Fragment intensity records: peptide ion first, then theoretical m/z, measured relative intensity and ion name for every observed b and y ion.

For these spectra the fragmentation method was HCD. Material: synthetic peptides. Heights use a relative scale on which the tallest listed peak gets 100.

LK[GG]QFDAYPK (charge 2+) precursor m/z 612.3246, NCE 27
244.166; 100.0 (y2) | 868.420; 76.0 (y7) | 555.783; 53.0 (y8^2) | 356.229; 26.0 (b2) | 740.361; 26.0 (y6) | 980.484; 26.0 (b7) | 478.266; 23.0 (y4) | 484.288; 16.0 (b3) | 407.229; 13.0 (y3) | 593.293; 11.0 (y5)
147.113; 10.0 (y1) | 746.383; 9.0 (b5) | 817.420; 7.0 (b6) | 1110.558; 7.0 (y8) | 631.356; 3.0 (b4)

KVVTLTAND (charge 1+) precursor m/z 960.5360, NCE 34
541.371; 100.0 (b5) | 327.239; 74.0 (b3) | 428.287; 57.0 (b4) | 713.456; 54.0 (b7) | 642.419; 49.0 (b6) | 248.088; 47.0 (y2) | 420.173; 27.0 (y4) | 827.499; 23.0 (b8) | 319.125; 18.0 (y3) | 228.171; 15.0 (b2)
634.304; 15.0 (y6) | 533.257; 11.0 (y5) | 733.373; 3.0 (y7)

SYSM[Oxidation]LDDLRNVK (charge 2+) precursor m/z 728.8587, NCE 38
629.409; 100.0 (y5) | 251.103; 67.0 (b2) | 972.547; 59.0 (y8) | 859.463; 58.0 (y7) | 744.436; 45.0 (y6) | 147.113; 32.0 (y1) | 338.135; 29.0 (b3) | 516.325; 16.0 (y4) | 246.181; 9.0 (y2) | 360.224; 9.0 (y3)
486.777; 8.0 (y8^2) | 603.811; 8.0 (y10^2) | 1206.615; 8.0 (y10) | 560.295; 6.0 (y9^2) | 1119.583; 6.0 (y9) | 685.343; 5.0 (y11^2) | 372.722; 3.0 (y6^2) | 485.170; 3.0 (b4)